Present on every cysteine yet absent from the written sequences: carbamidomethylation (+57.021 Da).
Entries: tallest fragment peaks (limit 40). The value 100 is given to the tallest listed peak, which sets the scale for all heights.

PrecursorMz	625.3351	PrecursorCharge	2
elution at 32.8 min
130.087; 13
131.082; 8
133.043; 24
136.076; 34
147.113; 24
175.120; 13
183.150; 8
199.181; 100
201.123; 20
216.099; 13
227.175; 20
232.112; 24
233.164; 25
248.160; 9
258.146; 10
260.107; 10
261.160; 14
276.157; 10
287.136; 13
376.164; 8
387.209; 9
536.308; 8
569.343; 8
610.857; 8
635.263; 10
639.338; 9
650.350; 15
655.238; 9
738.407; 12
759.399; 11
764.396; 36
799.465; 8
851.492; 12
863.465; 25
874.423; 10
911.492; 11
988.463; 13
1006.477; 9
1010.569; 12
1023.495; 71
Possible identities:
* LICVNNFLEK [99%]
Chemical formula: C56H92N14O16S
Monoisotopic mass: 1248.6536 Da
Bonds covered: 7 of 9
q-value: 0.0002
Residues whose order the peaks leave open: F7-L8
Peak labels: 147.11 -> y1 | 276.16 -> y2 | 536.31 -> y4 | 650.35 -> y5 | 764.40 -> y6 | 863.47 -> y7 | 1023.50 -> y8 | 227.18 -> b2 | 387.21 -> b3 | 130.09 -> y1-NH3 | 258.15 -> y2-H2O | 1006.48 -> y8-NH3 | 199.18 -> a2 | 232.11 -> CV-CO internal | 233.16 -> FL-CO internal | 260.11 -> CV internal | 261.16 -> FL internal | 376.16 -> NNF internal | 133.04 -> imm. C(cam)
Probable second peptide in the scan: SAGAILVYDITK [z=2] - 216.10 -> b3 | 248.16 -> y2 | 287.14 -> b4 | 639.34 -> y5 | 738.41 -> y6 | 851.49 -> y7

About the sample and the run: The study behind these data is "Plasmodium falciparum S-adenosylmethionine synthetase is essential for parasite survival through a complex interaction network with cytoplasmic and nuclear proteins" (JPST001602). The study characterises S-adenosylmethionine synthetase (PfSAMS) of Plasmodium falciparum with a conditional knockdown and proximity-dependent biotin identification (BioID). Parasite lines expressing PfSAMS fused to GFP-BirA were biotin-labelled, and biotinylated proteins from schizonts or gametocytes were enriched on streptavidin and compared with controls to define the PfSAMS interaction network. Recorded for this sample: organism: Plasmodium falciparum; strain: NF54; extract: streptavidin pull-down of biotinylated proteins; method: nanoLC-MS/MS Orbitrap Exploris 480 DDA positive mode. Enzyme: trypsin. Which fragmentation method? HCD.